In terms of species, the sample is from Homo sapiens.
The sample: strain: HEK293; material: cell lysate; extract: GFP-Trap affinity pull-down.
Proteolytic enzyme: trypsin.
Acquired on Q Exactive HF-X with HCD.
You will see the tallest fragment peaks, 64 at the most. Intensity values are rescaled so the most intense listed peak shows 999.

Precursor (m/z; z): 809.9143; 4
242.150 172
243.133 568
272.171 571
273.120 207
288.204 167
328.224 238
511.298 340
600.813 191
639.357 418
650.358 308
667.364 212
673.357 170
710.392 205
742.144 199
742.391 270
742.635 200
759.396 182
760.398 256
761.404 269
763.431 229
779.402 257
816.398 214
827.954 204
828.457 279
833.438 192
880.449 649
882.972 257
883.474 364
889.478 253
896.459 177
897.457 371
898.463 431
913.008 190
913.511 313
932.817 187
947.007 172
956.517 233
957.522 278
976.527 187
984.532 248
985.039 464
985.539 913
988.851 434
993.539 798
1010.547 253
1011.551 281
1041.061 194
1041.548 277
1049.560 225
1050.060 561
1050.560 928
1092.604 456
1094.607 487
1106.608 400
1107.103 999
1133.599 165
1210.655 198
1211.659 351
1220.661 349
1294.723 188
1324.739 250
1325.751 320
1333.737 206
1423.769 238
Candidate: SANPAMQLDRFIQVCTQLQVLTEAFREK (fairly high, 90%)
Molecular formula: C141H230N40O43S2
Monoisotopic mass: 3235.6482 Da
Precursor error: -6.2 ppm
Matched intensity: 31%
Protein match: Peflin (PEF1, Q9UBV8)
Position in protein: 233-260
Species: Homo sapiens
Order not shown by the fragments: A2-N3, M6-I12, C15-Q17, A24-K28
Assigned peaks: 273.120 = b3 | 650.358 = y5 | 761.404 = y6-H2O | 779.402 = y6 | 833.438 = y14 2+ | 880.449 = y7 | 882.972 = y15 2+ | 883.474 = y15 2+ isotope | 932.817 = y23 3+ | 947.007 = y16 2+ | 956.517 = y24 3+ | 976.527 = y8-NH3 | 988.851 = y25 3+ | 993.539 = y8 | 1050.560 = y27 3+ | 1092.604 = y9 | 1220.661 = y10 | 1333.737 = y11